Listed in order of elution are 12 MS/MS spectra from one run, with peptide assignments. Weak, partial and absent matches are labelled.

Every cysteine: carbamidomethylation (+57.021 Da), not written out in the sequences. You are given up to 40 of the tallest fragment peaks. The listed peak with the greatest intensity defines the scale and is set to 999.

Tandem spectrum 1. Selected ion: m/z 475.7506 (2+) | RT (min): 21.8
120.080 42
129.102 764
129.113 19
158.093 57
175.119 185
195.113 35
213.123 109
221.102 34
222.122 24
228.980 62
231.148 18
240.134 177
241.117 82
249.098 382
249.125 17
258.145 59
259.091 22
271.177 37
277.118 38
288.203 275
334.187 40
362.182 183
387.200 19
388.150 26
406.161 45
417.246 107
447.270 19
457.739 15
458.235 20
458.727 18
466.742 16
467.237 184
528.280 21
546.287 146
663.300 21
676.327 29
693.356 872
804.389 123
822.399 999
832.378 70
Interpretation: KEFEELR
Match confidence: confident, 99%
Fragment assignments:
120.080 42 Imm-F
129.102 764 ?
129.113 19 Imm-R
158.093 57 y1-NH3+
175.119 185 y1+
195.113 35 ?
213.123 109 ?
221.102 34 ?
222.122 24 ?
228.980 62 ?
231.148 18 ?
240.134 177 b2-H2O+
241.117 82 b2-NH3+
249.098 382 ?
249.125 17 int EF-CO
258.145 59 b2+
259.091 22 int EE
271.177 37 y2-NH3+
277.118 38 int EF
288.203 275 y2+
334.187 40 ?
362.182 183 ?
387.200 19 b3-H2O+
388.150 26 int EFE-H2O
406.161 45 int EFE
417.246 107 y3+
447.270 19 ?
457.739 15 ?
458.235 20 ?
458.727 18 ?
466.742 16 precursor-H2O++
467.237 184 precursor-NH3++
528.280 21 y4-H2O+
546.287 146 y4+
663.300 21 b5+
676.327 29 y5-NH3+
693.356 872 y5+
804.389 123 y6-H2O+
822.399 999 y6+
832.378 70 ?

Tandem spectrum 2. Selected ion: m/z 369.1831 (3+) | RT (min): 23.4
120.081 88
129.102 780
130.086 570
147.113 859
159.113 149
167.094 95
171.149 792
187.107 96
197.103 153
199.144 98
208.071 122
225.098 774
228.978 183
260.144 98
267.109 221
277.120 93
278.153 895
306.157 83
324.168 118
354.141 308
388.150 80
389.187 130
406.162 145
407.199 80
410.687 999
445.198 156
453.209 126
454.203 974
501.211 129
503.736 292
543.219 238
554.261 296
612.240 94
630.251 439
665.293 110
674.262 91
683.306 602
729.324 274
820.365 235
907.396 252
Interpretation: VVSHEFEMK
Match confidence: confident, 99%
Fragment assignments:
120.081 88 Imm-F
129.102 780 y1-H2O+
130.086 570 y1-NH3+
147.113 859 y1+
159.113 149 int VS-CO
167.094 95 ?
171.149 792 a2+
187.107 96 int VS
197.103 153 int SH-CO
199.144 98 b2+
208.071 122 ?
225.098 774 int SH
228.978 183 ?
260.144 98 y2-H2O+
267.109 221 int HE
277.120 93 int EF
278.153 895 y2+
306.157 83 int VSH-H2O
324.168 118 int VSH
354.141 308 int SHE
388.150 80 int EFE-H2O
389.187 130 y3-H2O+
406.162 145 int EFE
407.199 80 y3+
410.687 999 y6++
445.198 156 y7-H2O++
453.209 126 int VSHE
454.203 974 y7++
501.211 129 int SHEF
503.736 292 y8++
543.219 238 int HEFE
554.261 296 y4+
612.240 94 ?
630.251 439 ?
665.293 110 y5-H2O+
674.262 91 ?
683.306 602 y5+
729.324 274 ?
820.365 235 y6+
907.396 252 y7+

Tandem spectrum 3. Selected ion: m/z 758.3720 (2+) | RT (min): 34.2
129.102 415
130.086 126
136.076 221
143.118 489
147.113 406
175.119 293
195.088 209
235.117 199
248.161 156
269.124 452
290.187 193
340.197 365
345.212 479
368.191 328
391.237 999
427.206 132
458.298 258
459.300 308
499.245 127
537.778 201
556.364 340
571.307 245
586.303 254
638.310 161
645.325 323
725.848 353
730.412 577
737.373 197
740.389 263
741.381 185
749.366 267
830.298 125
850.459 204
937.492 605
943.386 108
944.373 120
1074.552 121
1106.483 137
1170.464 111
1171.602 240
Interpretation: ETNPHSLVFMQGR
Match confidence: confident, 99%
Fragment assignments:
129.102 415 ?
130.086 126 ?
136.076 221 ?
143.118 489 ?
147.113 406 ?
175.119 293 y1+
195.088 209 ?
235.117 199 ?
248.161 156 ?
269.124 452 ?
290.187 193 ?
340.197 365 ?
345.212 479 ?
368.191 328 ?
391.237 999 ?
427.206 132 ?
458.298 258 ?
459.300 308 ?
499.245 127 ?
537.778 201 y9++
556.364 340 ?
571.307 245 ?
586.303 254 y10++
638.310 161 y5+
645.325 323 ?
725.848 353 ?
730.412 577 ?
737.373 197 y6+
740.389 263 ?
741.381 185 ?
749.366 267 precursor-H2O++
830.298 125 ?
850.459 204 y7+
937.492 605 y8+
943.386 108 ?
944.373 120 ?
1074.552 121 y9+
1106.483 137 ?
1170.464 111 ?
1171.602 240 y10+

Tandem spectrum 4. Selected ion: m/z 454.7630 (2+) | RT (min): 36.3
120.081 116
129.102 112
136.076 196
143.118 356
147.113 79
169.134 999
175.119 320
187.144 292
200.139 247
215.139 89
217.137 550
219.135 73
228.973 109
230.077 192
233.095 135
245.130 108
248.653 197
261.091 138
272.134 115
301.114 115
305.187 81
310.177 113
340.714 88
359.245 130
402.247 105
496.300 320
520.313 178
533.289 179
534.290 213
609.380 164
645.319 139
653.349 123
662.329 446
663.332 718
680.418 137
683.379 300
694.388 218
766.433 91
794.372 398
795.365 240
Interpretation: TLALTAYR
Match confidence: likely, 80%
Fragment assignments:
120.081 116 ?
129.102 112 ?
136.076 196 Imm-Y
143.118 356 ?
147.113 79 ?
169.134 999 ?
175.119 320 y1+
187.144 292 a2+
200.139 247 ?
215.139 89 b2+
217.137 550 ?
219.135 73 ?
228.973 109 ?
230.077 192 ?
233.095 135 ?
245.130 108 ?
248.653 197 ?
261.091 138 ?
272.134 115 ?
301.114 115 ?
305.187 81 ?
310.177 113 ?
340.714 88 ?
359.245 130 ?
402.247 105 ?
496.300 320 ?
520.313 178 ?
533.289 179 ?
534.290 213 ?
609.380 164 ?
645.319 139 ?
653.349 123 ?
662.329 446 ?
663.332 718 ?
680.418 137 ?
683.379 300 ?
694.388 218 y6+
766.433 91 ?
794.372 398 ?
795.365 240 ?

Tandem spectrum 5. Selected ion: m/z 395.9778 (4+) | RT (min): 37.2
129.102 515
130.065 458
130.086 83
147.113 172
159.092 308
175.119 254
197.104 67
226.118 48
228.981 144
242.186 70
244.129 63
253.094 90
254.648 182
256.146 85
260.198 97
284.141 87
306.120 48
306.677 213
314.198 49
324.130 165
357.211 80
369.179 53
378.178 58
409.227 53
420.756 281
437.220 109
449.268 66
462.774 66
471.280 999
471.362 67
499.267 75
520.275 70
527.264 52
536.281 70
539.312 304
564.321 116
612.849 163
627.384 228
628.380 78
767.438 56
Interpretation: LKDPWTGRPLLER
Match confidence: confident, 99%
Fragment assignments:
129.102 515 ?
130.065 458 ?
130.086 83 ?
147.113 172 ?
159.092 308 Imm-W
175.119 254 y1+
197.104 67 ?
226.118 48 ?
228.981 144 ?
242.186 70 b2+
244.129 63 int KD
253.094 90 ?
254.648 182 ?
256.146 85 int PW-CO
260.198 97 ?
284.141 87 int PW
306.120 48 ?
306.677 213 ?
314.198 49 y5++
324.130 165 ?
357.211 80 b3+
369.179 53 ?
378.178 58 ?
409.227 53 ?
420.756 281 y7++
437.220 109 ?
449.268 66 ?
462.774 66 y8-NH3++
471.280 999 y8++
471.362 67 ?
499.267 75 ?
520.275 70 ?
527.264 52 int KDPW
536.281 70 ?
539.312 304 ?
564.321 116 y9++
612.849 163 y10++
627.384 228 y5+
628.380 78 ?
767.438 56 ?

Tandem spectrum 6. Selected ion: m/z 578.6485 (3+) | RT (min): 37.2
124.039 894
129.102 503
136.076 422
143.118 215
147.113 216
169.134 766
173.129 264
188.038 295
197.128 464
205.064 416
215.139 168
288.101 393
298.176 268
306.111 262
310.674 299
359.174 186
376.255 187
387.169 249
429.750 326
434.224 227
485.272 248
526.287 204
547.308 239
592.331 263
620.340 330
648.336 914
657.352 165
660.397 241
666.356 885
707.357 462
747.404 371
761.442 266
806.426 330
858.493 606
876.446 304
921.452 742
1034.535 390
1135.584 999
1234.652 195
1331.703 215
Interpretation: LKENYVEPTLIEASK
Match confidence: confident, 99%
Fragment assignments:
124.039 894 ?
129.102 503 y1-H2O+
136.076 422 Imm-Y
143.118 215 ?
147.113 216 y1+
169.134 766 ?
173.129 264 ?
188.038 295 ?
197.128 464 ?
205.064 416 ?
215.139 168 ?
288.101 393 ?
298.176 268 ?
306.111 262 ?
310.674 299 ?
359.174 186 ?
376.255 187 ?
387.169 249 ?
429.750 326 y8++
434.224 227 y4+
485.272 248 b4+
526.287 204 ?
547.308 239 y5+
592.331 263 ?
620.340 330 a5+
648.336 914 b5+
657.352 165 ?
660.397 241 y6+
666.356 885 ?
707.357 462 ?
747.404 371 b6+
761.442 266 y7+
806.426 330 ?
858.493 606 y8+
876.446 304 b7+
921.452 742 ?
1034.535 390 ?
1135.584 999 ?
1234.652 195 ?
1331.703 215 ?
Looks chimeric with: GM[Oxidation]TVPVTLDVDTDTKK, charge 3, m/z 579.30; its peaks: b2+ 205.064, b3+ 306.111, y3+ 376.255, y5+ 592.331, y6+ 707.357, y7+ 806.426, y8+ 921.452, y9+ 1034.535, y10+ 1135.584, y11+ 1234.652, y12+ 1331.703

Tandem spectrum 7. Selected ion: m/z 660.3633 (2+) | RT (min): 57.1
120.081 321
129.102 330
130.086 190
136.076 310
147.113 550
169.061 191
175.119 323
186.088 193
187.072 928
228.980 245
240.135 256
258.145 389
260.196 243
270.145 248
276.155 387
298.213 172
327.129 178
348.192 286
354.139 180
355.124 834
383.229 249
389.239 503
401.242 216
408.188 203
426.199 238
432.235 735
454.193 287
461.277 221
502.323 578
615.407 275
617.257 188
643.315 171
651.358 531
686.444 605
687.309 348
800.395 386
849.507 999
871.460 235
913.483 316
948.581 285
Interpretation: QGGEVYAILLEK
Match confidence: confident, 99%
Fragment assignments:
120.081 321 ?
129.102 330 y1-H2O+
130.086 190 y1-NH3+
136.076 310 Imm-Y
147.113 550 y1+
169.061 191 b2-NH3+
175.119 323 ?
186.088 193 b2+
187.072 928 int GE
228.980 245 ?
240.135 256 ?
258.145 389 y2-H2O+
260.196 243 ?
270.145 248 ?
276.155 387 y2+
298.213 172 int AIL
327.129 178 ?
348.192 286 int YAI
354.139 180 b4-H2O+
355.124 834 b4-NH3+
383.229 249 ?
389.239 503 y3+
401.242 216 ?
408.188 203 ?
426.199 238 ?
432.235 735 ?
454.193 287 b5-NH3+
461.277 221 int YAIL
502.323 578 y4+
615.407 275 y5+
617.257 188 b6-NH3+
643.315 171 ?
651.358 531 precursor-H2O++
686.444 605 y6+
687.309 348 b7-H2O+
800.395 386 b8-H2O+
849.507 999 y7+
871.460 235 ?
913.483 316 b9-H2O+
948.581 285 y8+

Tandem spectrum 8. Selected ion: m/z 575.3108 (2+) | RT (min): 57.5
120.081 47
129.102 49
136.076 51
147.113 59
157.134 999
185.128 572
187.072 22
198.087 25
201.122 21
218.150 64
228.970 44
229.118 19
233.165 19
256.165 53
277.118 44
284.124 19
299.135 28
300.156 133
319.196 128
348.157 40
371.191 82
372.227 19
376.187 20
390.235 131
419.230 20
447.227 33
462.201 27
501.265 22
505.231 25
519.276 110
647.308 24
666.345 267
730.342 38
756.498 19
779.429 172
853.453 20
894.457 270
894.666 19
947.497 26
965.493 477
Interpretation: ALADLFEATAK
Match confidence: confident, 99%
Fragment assignments:
120.081 47 Imm-F
129.102 49 y1-H2O+
136.076 51 ?
147.113 59 y1+
157.134 999 a2+
185.128 572 b2+
187.072 22 int AD
198.087 25 ?
201.122 21 y2-NH3+
218.150 64 y2+
228.970 44 ?
229.118 19 int DL
233.165 19 ?
256.165 53 b3+
277.118 44 int FE
284.124 19 ?
299.135 28 ?
300.156 133 int LAD
319.196 128 y3+
348.157 40 int FEA
371.191 82 b4+
372.227 19 y4-H2O+
376.187 20 int DLF
390.235 131 y4+
419.230 20 ?
447.227 33 int ADLF
462.201 27 ?
501.265 22 y5-H2O+
505.231 25 int DLFE
519.276 110 y5+
647.308 24 ?
666.345 267 y6+
730.342 38 ?
756.498 19 ?
779.429 172 y7+
853.453 20 ?
894.457 270 y8+
894.666 19 ?
947.497 26 ?
965.493 477 y9+

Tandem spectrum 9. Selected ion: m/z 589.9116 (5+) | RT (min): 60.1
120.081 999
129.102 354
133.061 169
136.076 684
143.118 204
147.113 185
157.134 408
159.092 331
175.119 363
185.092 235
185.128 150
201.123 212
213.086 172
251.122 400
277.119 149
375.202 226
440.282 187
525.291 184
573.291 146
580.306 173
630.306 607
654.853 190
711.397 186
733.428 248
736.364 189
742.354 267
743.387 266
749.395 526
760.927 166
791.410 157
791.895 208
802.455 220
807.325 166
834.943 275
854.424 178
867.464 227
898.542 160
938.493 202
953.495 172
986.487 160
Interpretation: THFIQDVTPDLDGKEVVLAGWVHNVR
Match confidence: possible, 60%
Fragment assignments:
120.081 999 Imm-F
129.102 354 ?
133.061 169 ?
136.076 684 ?
143.118 204 ?
147.113 185 ?
157.134 408 ?
159.092 331 Imm-W
175.119 363 y1+
185.092 235 ?
185.128 150 ?
201.123 212 ?
213.086 172 ?
251.122 400 ?
277.119 149 ?
375.202 226 ?
440.282 187 ?
525.291 184 y4+
573.291 146 ?
580.306 173 ?
630.306 607 ?
654.853 190 ?
711.397 186 ?
733.428 248 ?
736.364 189 ?
742.354 267 b6+
743.387 266 ?
749.395 526 ?
760.927 166 ?
791.410 157 ?
791.895 208 ?
802.455 220 ?
807.325 166 ?
834.943 275 ?
854.424 178 ?
867.464 227 y7+
898.542 160 ?
938.493 202 y8+
953.495 172 ?
986.487 160 ?

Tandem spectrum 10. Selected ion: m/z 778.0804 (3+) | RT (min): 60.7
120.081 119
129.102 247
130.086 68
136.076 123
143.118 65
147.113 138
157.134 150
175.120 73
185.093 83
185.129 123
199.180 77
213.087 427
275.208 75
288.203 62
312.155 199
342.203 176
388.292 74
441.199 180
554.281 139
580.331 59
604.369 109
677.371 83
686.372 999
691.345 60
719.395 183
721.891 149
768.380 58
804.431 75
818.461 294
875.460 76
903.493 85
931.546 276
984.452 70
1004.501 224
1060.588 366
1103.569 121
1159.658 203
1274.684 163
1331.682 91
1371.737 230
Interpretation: SPIIHQNNSPDIIVLVDCGIK
Match confidence: probable, 90%
Fragment assignments:
120.081 119 ?
129.102 247 y1-H2O+
130.086 68 y1-NH3+
136.076 123 ?
143.118 65 ?
147.113 138 y1+
157.134 150 ?
175.120 73 ?
185.093 83 b2+
185.129 123 ?
199.180 77 ?
213.087 427 ?
275.208 75 ?
288.203 62 ?
312.155 199 ?
342.203 176 ?
388.292 74 ?
441.199 180 ?
554.281 139 ?
580.331 59 ?
604.369 109 ?
677.371 83 ?
686.372 999 ?
691.345 60 y6+
719.395 183 ?
721.891 149 ?
768.380 58 ?
804.431 75 y7+
818.461 294 ?
875.460 76 ?
903.493 85 y8+
931.546 276 ?
984.452 70 ?
1004.501 224 ?
1060.588 366 ?
1103.569 121 ?
1159.658 203 ?
1274.684 163 ?
1331.682 91 ?
1371.737 230 ?

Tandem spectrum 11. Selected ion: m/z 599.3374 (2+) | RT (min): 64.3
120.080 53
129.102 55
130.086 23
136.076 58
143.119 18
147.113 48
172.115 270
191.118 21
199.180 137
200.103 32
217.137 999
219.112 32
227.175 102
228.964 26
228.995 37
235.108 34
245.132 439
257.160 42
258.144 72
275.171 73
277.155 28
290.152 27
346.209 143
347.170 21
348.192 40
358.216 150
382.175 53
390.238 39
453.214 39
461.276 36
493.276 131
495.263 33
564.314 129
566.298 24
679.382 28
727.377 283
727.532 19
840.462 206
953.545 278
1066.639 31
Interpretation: MILLYAFAQK
Match confidence: confident, 99%
Fragment assignments:
120.080 53 Imm-F
129.102 55 y1-H2O+
130.086 23 y1-NH3+
136.076 58 Imm-Y
143.119 18 ?
147.113 48 y1+
172.115 270 ?
191.118 21 int AF-CO
199.180 137 int IL-CO
200.103 32 int AQ
217.137 999 a2+
219.112 32 int AF
227.175 102 int IL
228.964 26 ?
228.995 37 ?
235.108 34 int YA
245.132 439 b2+
257.160 42 y2-H2O+
258.144 72 y2-NH3+
275.171 73 y2+
277.155 28 int LY
290.152 27 int AFA
346.209 143 y3+
347.170 21 int FAQ
348.192 40 int LYA
358.216 150 b3+
382.175 53 int YAF
390.238 39 int LLY
453.214 39 int YAFA
461.276 36 int LLYA
493.276 131 y4+
495.263 33 int LYAF
564.314 129 y5+
566.298 24 ?
679.382 28 ?
727.377 283 y6+
727.532 19 ?
840.462 206 y7+
953.545 278 y8+
1066.639 31 y9+

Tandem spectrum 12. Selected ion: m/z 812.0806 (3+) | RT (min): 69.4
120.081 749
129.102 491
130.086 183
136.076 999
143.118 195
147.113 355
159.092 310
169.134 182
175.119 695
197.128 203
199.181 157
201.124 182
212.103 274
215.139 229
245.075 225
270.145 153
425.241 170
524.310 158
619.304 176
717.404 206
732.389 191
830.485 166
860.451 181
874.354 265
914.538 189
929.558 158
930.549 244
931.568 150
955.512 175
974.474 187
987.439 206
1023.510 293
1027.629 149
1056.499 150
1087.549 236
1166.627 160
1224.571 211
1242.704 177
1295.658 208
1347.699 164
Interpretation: KYEYGYGIIPNIYQISDIER
Match confidence: probable, 90%
Fragment assignments:
120.081 749 ?
129.102 491 ?
130.086 183 ?
136.076 999 Imm-Y
143.118 195 ?
147.113 355 ?
159.092 310 ?
169.134 182 ?
175.119 695 y1+
197.128 203 ?
199.181 157 ?
201.124 182 ?
212.103 274 ?
215.139 229 ?
245.075 225 ?
270.145 153 ?
425.241 170 ?
524.310 158 ?
619.304 176 y5+
717.404 206 ?
732.389 191 y6+
830.485 166 ?
860.451 181 y7+
874.354 265 ?
914.538 189 ?
929.558 158 ?
930.549 244 ?
931.568 150 ?
955.512 175 ?
974.474 187 b8+
987.439 206 ?
1023.510 293 y8+
1027.629 149 ?
1056.499 150 ?
1087.549 236 b9+
1166.627 160 ?
1224.571 211 ?
1242.704 177 ?
1295.658 208 ?
1347.699 164 y11+

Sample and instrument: Recorded for this sample: organism: Metallosphaera javensis; material: whole cells; treatment: none (host monoculture). Digestion enzyme: trypsin. These are HCD spectra acquired on Orbitrap Exploris 480.